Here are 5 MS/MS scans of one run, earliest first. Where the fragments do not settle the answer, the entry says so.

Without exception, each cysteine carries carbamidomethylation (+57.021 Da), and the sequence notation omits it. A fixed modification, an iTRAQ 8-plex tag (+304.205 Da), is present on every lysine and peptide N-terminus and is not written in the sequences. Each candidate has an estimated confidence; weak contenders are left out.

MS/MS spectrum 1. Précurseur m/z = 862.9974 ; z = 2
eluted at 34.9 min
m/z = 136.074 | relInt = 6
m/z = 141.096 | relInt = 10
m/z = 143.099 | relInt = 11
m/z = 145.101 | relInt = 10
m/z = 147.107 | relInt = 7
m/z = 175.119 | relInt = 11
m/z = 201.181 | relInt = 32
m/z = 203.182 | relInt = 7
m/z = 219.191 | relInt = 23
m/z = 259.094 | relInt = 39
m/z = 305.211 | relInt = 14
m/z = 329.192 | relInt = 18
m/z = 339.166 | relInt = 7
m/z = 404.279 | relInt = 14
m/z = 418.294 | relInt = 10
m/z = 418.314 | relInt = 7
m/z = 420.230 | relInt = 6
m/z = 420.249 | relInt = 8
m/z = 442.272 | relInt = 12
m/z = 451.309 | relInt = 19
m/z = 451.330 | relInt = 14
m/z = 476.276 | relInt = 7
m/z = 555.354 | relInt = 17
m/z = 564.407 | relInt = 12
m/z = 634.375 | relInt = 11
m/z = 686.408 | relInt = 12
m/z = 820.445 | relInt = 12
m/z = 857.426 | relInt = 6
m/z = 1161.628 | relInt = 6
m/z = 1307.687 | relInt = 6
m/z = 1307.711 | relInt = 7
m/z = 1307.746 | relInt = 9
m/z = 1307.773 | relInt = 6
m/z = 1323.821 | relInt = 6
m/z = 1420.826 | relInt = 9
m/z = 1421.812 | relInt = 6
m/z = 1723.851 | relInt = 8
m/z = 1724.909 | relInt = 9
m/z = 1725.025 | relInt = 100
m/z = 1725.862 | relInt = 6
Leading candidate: LTDADLLDLK
Probability: 0.90
Modified residues: only the fixed ones | Chemical formula: C63[13C]14H133N17[15N]2O24 | Protein's organism: Arachis hypogaea | Neutral mass: 1723.980 Da | Residues whose order the peaks leave open: T2-D3, A4-D5, L6-D8, L9-K10
Fragment annotation:
m/z = 136.074 | relInt = 6 | ion = unassigned
m/z = 141.096 | relInt = 10 | ion = unassigned
m/z = 143.099 | relInt = 11 | ion = unassigned
m/z = 145.101 | relInt = 10 | ion = unassigned
m/z = 147.107 | relInt = 7 | ion = unassigned
m/z = 175.119 | relInt = 11 | ion = unassigned
m/z = 201.181 | relInt = 32 | ion = unassigned
m/z = 203.182 | relInt = 7 | ion = unassigned
m/z = 219.191 | relInt = 23 | ion = unassigned
m/z = 259.094 | relInt = 39 | ion = unassigned
m/z = 305.211 | relInt = 14 | ion = unassigned
m/z = 329.192 | relInt = 18 | ion = unassigned
m/z = 339.166 | relInt = 7 | ion = unassigned
m/z = 404.279 | relInt = 14 | ion = unassigned
m/z = 418.294 | relInt = 10 | ion = b1
m/z = 418.314 | relInt = 7 | ion = unassigned
m/z = 420.230 | relInt = 6 | ion = unassigned
m/z = 420.249 | relInt = 8 | ion = unassigned
m/z = 442.272 | relInt = 12 | ion = unassigned
m/z = 451.309 | relInt = 19 | ion = unassigned
m/z = 451.330 | relInt = 14 | ion = unassigned
m/z = 476.276 | relInt = 7 | ion = unassigned
m/z = 555.354 | relInt = 17 | ion = unassigned
m/z = 564.407 | relInt = 12 | ion = y2
m/z = 634.375 | relInt = 11 | ion = b3
m/z = 686.408 | relInt = 12 | ion = unassigned
m/z = 820.445 | relInt = 12 | ion = b5
m/z = 857.426 | relInt = 6 | ion = unassigned
m/z = 1161.628 | relInt = 6 | ion = b8
m/z = 1307.687 | relInt = 6 | ion = unassigned
m/z = 1307.711 | relInt = 7 | ion = unassigned
m/z = 1307.746 | relInt = 9 | ion = y9
m/z = 1307.773 | relInt = 6 | ion = unassigned
m/z = 1323.821 | relInt = 6 | ion = unassigned
m/z = 1420.826 | relInt = 9 | ion = unassigned
m/z = 1421.812 | relInt = 6 | ion = unassigned
m/z = 1723.851 | relInt = 8 | ion = unassigned
m/z = 1724.909 | relInt = 9 | ion = unassigned
m/z = 1725.025 | relInt = 100 | ion = parent
m/z = 1725.862 | relInt = 6 | ion = unassigned

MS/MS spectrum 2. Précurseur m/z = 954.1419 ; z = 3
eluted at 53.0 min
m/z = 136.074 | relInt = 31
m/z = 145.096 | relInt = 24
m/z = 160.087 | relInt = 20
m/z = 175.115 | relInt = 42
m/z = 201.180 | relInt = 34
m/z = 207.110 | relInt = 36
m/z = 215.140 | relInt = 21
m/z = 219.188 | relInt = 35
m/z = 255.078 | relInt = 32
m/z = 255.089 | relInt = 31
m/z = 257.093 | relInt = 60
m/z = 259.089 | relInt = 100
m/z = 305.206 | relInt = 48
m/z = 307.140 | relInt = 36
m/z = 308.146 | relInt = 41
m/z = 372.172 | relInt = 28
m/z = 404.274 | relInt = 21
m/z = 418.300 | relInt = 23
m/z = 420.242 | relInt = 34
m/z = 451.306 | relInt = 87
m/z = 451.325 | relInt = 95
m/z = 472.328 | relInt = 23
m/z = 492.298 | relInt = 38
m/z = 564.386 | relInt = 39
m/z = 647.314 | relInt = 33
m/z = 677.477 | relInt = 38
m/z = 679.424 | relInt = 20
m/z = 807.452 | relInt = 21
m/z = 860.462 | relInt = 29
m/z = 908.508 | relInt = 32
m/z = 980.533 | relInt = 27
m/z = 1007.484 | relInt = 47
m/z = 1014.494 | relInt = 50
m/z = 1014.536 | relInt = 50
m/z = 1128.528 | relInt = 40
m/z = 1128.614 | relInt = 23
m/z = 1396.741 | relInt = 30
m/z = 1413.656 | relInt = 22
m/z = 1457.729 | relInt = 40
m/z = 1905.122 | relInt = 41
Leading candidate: DGVSESQFQMVLGEELQDLK
Probability: 0.75
Neutral mass: 2859.404 Da
Fragment annotation:
m/z = 136.074 | relInt = 31 | ion = unassigned
m/z = 145.096 | relInt = 24 | ion = unassigned
m/z = 160.087 | relInt = 20 | ion = unassigned
m/z = 175.115 | relInt = 42 | ion = unassigned
m/z = 201.180 | relInt = 34 | ion = unassigned
m/z = 207.110 | relInt = 36 | ion = unassigned
m/z = 215.140 | relInt = 21 | ion = unassigned
m/z = 219.188 | relInt = 35 | ion = unassigned
m/z = 255.078 | relInt = 32 | ion = unassigned
m/z = 255.089 | relInt = 31 | ion = unassigned
m/z = 257.093 | relInt = 60 | ion = unassigned
m/z = 259.089 | relInt = 100 | ion = unassigned
m/z = 305.206 | relInt = 48 | ion = unassigned
m/z = 307.140 | relInt = 36 | ion = unassigned
m/z = 308.146 | relInt = 41 | ion = unassigned
m/z = 372.172 | relInt = 28 | ion = unassigned
m/z = 404.274 | relInt = 21 | ion = unassigned
m/z = 418.300 | relInt = 23 | ion = unassigned
m/z = 420.242 | relInt = 34 | ion = b1
m/z = 451.306 | relInt = 87 | ion = unassigned
m/z = 451.325 | relInt = 95 | ion = y1
m/z = 472.328 | relInt = 23 | ion = unassigned
m/z = 492.298 | relInt = 38 | ion = unassigned
m/z = 564.386 | relInt = 39 | ion = unassigned
m/z = 647.314 | relInt = 33 | ion = unassigned
m/z = 677.477 | relInt = 38 | ion = unassigned
m/z = 679.424 | relInt = 20 | ion = y3
m/z = 807.452 | relInt = 21 | ion = unassigned
m/z = 860.462 | relInt = 29 | ion = unassigned
m/z = 908.508 | relInt = 32 | ion = unassigned
m/z = 980.533 | relInt = 27 | ion = unassigned
m/z = 1007.484 | relInt = 47 | ion = b7
m/z = 1014.494 | relInt = 50 | ion = unassigned
m/z = 1014.536 | relInt = 50 | ion = unassigned
m/z = 1128.528 | relInt = 40 | ion = unassigned
m/z = 1128.614 | relInt = 23 | ion = unassigned
m/z = 1396.741 | relInt = 30 | ion = unassigned
m/z = 1413.656 | relInt = 22 | ion = b10
m/z = 1457.729 | relInt = 40 | ion = unassigned
m/z = 1905.122 | relInt = 41 | ion = unassigned

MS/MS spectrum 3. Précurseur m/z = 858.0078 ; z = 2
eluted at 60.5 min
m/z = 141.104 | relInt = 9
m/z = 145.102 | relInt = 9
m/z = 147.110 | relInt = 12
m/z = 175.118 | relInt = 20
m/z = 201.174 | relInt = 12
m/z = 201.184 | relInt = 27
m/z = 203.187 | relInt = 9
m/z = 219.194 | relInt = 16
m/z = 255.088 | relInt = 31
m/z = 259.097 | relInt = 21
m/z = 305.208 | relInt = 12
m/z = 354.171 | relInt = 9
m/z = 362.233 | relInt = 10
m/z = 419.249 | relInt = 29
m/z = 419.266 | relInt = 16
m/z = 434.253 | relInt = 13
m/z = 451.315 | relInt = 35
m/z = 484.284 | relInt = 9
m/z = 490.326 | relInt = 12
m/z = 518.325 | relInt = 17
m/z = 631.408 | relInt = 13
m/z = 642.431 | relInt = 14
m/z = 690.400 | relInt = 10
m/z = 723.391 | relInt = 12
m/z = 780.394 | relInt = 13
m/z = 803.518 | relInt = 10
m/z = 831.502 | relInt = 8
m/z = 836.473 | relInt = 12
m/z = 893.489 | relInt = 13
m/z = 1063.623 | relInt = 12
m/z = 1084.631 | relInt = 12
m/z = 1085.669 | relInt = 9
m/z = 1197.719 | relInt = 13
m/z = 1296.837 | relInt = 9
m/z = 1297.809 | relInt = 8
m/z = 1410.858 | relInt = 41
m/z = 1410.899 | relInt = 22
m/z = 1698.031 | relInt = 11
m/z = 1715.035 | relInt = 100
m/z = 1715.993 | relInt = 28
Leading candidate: NVLAELEQILIR
Probability: 0.99
Modified residues: only the fixed ones | Chemical formula: C70[13C]7H135N20[15N]O22 | Neutral mass: 1714.001 Da | Residues whose order the peaks leave open: A4-E5, L6-E7, Q8-I11
Fragment annotation:
m/z = 141.104 | relInt = 9 | ion = unassigned
m/z = 145.102 | relInt = 9 | ion = unassigned
m/z = 147.110 | relInt = 12 | ion = unassigned
m/z = 175.118 | relInt = 20 | ion = y1
m/z = 201.174 | relInt = 12 | ion = unassigned
m/z = 201.184 | relInt = 27 | ion = unassigned
m/z = 203.187 | relInt = 9 | ion = unassigned
m/z = 219.194 | relInt = 16 | ion = unassigned
m/z = 255.088 | relInt = 31 | ion = unassigned
m/z = 259.097 | relInt = 21 | ion = unassigned
m/z = 305.208 | relInt = 12 | ion = unassigned
m/z = 354.171 | relInt = 9 | ion = unassigned
m/z = 362.233 | relInt = 10 | ion = unassigned
m/z = 419.249 | relInt = 29 | ion = b1
m/z = 419.266 | relInt = 16 | ion = unassigned
m/z = 434.253 | relInt = 13 | ion = unassigned
m/z = 451.315 | relInt = 35 | ion = unassigned
m/z = 484.284 | relInt = 9 | ion = unassigned
m/z = 490.326 | relInt = 12 | ion = a2
m/z = 518.325 | relInt = 17 | ion = b2
m/z = 631.408 | relInt = 13 | ion = b3
m/z = 642.431 | relInt = 14 | ion = y5
m/z = 690.400 | relInt = 10 | ion = unassigned
m/z = 723.391 | relInt = 12 | ion = unassigned
m/z = 780.394 | relInt = 13 | ion = unassigned
m/z = 803.518 | relInt = 10 | ion = unassigned
m/z = 831.502 | relInt = 8 | ion = b5
m/z = 836.473 | relInt = 12 | ion = unassigned
m/z = 893.489 | relInt = 13 | ion = unassigned
m/z = 1063.623 | relInt = 12 | ion = unassigned
m/z = 1084.631 | relInt = 12 | ion = y9
m/z = 1085.669 | relInt = 9 | ion = unassigned
m/z = 1197.719 | relInt = 13 | ion = y10
m/z = 1296.837 | relInt = 9 | ion = unassigned
m/z = 1297.809 | relInt = 8 | ion = unassigned
m/z = 1410.858 | relInt = 41 | ion = unassigned
m/z = 1410.899 | relInt = 22 | ion = unassigned
m/z = 1698.031 | relInt = 11 | ion = unassigned
m/z = 1715.035 | relInt = 100 | ion = parent
m/z = 1715.993 | relInt = 28 | ion = unassigned

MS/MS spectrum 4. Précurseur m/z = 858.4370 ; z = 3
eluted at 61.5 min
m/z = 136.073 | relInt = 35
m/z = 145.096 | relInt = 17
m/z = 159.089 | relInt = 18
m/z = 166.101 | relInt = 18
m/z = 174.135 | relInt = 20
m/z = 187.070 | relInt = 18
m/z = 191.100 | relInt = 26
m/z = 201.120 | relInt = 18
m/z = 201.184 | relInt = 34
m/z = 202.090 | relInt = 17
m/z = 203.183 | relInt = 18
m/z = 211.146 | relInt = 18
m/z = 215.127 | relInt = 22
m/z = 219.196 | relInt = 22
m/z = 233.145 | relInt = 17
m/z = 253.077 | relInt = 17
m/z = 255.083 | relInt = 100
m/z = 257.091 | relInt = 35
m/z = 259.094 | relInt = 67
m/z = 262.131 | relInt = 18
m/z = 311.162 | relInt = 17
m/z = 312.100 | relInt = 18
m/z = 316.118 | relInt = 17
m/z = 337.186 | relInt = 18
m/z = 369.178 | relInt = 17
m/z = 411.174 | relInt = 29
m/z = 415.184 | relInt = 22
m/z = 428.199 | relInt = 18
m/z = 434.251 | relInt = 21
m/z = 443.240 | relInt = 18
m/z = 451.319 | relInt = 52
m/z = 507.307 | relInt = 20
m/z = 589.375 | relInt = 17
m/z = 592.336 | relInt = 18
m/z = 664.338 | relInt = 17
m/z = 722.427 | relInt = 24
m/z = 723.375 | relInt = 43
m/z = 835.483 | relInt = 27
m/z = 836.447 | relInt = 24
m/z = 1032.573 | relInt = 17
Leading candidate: GMVMLINFAFSEEGEYK
Probability: 0.60
Neutral mass: 2572.289 Da
Fragment annotation:
m/z = 136.073 | relInt = 35 | ion = Y immonium
m/z = 145.096 | relInt = 17 | ion = unassigned
m/z = 159.089 | relInt = 18 | ion = unassigned
m/z = 166.101 | relInt = 18 | ion = unassigned
m/z = 174.135 | relInt = 20 | ion = unassigned
m/z = 187.070 | relInt = 18 | ion = unassigned
m/z = 191.100 | relInt = 26 | ion = unassigned
m/z = 201.120 | relInt = 18 | ion = unassigned
m/z = 201.184 | relInt = 34 | ion = unassigned
m/z = 202.090 | relInt = 17 | ion = unassigned
m/z = 203.183 | relInt = 18 | ion = unassigned
m/z = 211.146 | relInt = 18 | ion = unassigned
m/z = 215.127 | relInt = 22 | ion = unassigned
m/z = 219.196 | relInt = 22 | ion = unassigned
m/z = 233.145 | relInt = 17 | ion = unassigned
m/z = 253.077 | relInt = 17 | ion = unassigned
m/z = 255.083 | relInt = 100 | ion = unassigned
m/z = 257.091 | relInt = 35 | ion = unassigned
m/z = 259.094 | relInt = 67 | ion = unassigned
m/z = 262.131 | relInt = 18 | ion = unassigned
m/z = 311.162 | relInt = 17 | ion = unassigned
m/z = 312.100 | relInt = 18 | ion = unassigned
m/z = 316.118 | relInt = 17 | ion = unassigned
m/z = 337.186 | relInt = 18 | ion = unassigned
m/z = 369.178 | relInt = 17 | ion = unassigned
m/z = 411.174 | relInt = 29 | ion = unassigned
m/z = 415.184 | relInt = 22 | ion = unassigned
m/z = 428.199 | relInt = 18 | ion = unassigned
m/z = 434.251 | relInt = 21 | ion = unassigned
m/z = 443.240 | relInt = 18 | ion = unassigned
m/z = 451.319 | relInt = 52 | ion = y1
m/z = 507.307 | relInt = 20 | ion = unassigned
m/z = 589.375 | relInt = 17 | ion = unassigned
m/z = 592.336 | relInt = 18 | ion = b3
m/z = 664.338 | relInt = 17 | ion = unassigned
m/z = 722.427 | relInt = 24 | ion = unassigned
m/z = 723.375 | relInt = 43 | ion = b4
m/z = 835.483 | relInt = 27 | ion = unassigned
m/z = 836.447 | relInt = 24 | ion = unassigned
m/z = 1032.573 | relInt = 17 | ion = unassigned

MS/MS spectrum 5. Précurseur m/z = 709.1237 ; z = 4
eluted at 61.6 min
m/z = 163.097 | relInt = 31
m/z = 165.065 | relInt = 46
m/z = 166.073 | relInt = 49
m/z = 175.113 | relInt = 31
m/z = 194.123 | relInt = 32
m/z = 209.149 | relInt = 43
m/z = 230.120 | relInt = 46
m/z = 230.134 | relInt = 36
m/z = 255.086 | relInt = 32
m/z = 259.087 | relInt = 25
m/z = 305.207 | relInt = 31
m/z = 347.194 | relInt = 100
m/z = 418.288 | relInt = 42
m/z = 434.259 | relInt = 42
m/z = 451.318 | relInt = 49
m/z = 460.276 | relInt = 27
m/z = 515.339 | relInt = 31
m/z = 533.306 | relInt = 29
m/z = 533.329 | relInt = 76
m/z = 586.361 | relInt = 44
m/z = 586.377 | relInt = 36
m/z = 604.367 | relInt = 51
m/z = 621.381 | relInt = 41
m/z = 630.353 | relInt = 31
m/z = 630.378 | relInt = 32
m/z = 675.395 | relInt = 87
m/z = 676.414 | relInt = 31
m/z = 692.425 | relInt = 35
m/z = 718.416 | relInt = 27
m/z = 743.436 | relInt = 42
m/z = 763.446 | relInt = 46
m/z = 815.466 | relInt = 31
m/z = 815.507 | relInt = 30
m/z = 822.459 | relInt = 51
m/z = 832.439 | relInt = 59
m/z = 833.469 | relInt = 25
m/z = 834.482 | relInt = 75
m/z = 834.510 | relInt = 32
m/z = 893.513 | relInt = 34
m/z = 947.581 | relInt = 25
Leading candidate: IDANNPGSEVAAETAAALAAASLVFR
Probability: 0.90
Modified residues: only the fixed ones | Chemical formula: C116[13C]7H201N34[15N]O41 | Neutral mass: 2832.466 Da | Residues whose order the peaks leave open: I1-D2, P6-A17, S22-R26
Fragment annotation:
m/z = 163.097 | relInt = 31 | ion = unassigned
m/z = 165.065 | relInt = 46 | ion = unassigned
m/z = 166.073 | relInt = 49 | ion = unassigned
m/z = 175.113 | relInt = 31 | ion = unassigned
m/z = 194.123 | relInt = 32 | ion = unassigned
m/z = 209.149 | relInt = 43 | ion = unassigned
m/z = 230.120 | relInt = 46 | ion = unassigned
m/z = 230.134 | relInt = 36 | ion = unassigned
m/z = 255.086 | relInt = 32 | ion = unassigned
m/z = 259.087 | relInt = 25 | ion = unassigned
m/z = 305.207 | relInt = 31 | ion = unassigned
m/z = 347.194 | relInt = 100 | ion = unassigned
m/z = 418.288 | relInt = 42 | ion = unassigned
m/z = 434.259 | relInt = 42 | ion = unassigned
m/z = 451.318 | relInt = 49 | ion = unassigned
m/z = 460.276 | relInt = 27 | ion = unassigned
m/z = 515.339 | relInt = 31 | ion = unassigned
m/z = 533.306 | relInt = 29 | ion = unassigned
m/z = 533.329 | relInt = 76 | ion = b2
m/z = 586.361 | relInt = 44 | ion = b3-H2O
m/z = 586.377 | relInt = 36 | ion = unassigned
m/z = 604.367 | relInt = 51 | ion = b3
m/z = 621.381 | relInt = 41 | ion = y5
m/z = 630.353 | relInt = 31 | ion = unassigned
m/z = 630.378 | relInt = 32 | ion = unassigned
m/z = 675.395 | relInt = 87 | ion = y6-NH3
m/z = 676.414 | relInt = 31 | ion = unassigned
m/z = 692.425 | relInt = 35 | ion = y6
m/z = 718.416 | relInt = 27 | ion = b4
m/z = 743.436 | relInt = 42 | ion = unassigned
m/z = 763.446 | relInt = 46 | ion = y7
m/z = 815.466 | relInt = 31 | ion = unassigned
m/z = 815.507 | relInt = 30 | ion = unassigned
m/z = 822.459 | relInt = 51 | ion = unassigned
m/z = 832.439 | relInt = 59 | ion = b5
m/z = 833.469 | relInt = 25 | ion = unassigned
m/z = 834.482 | relInt = 75 | ion = y8
m/z = 834.510 | relInt = 32 | ion = unassigned
m/z = 893.513 | relInt = 34 | ion = unassigned
m/z = 947.581 | relInt = 25 | ion = y9

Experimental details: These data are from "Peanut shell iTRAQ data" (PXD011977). The sample was taken from Arachis hypogaea. Experimental condition: run type: fraction series; material: shell; extract: high-pH reversed-phase peptide fraction; itraq channels: mixed treatment conditions. Digestion: trypsin. The mass spectrometer was TripleTOF 5600.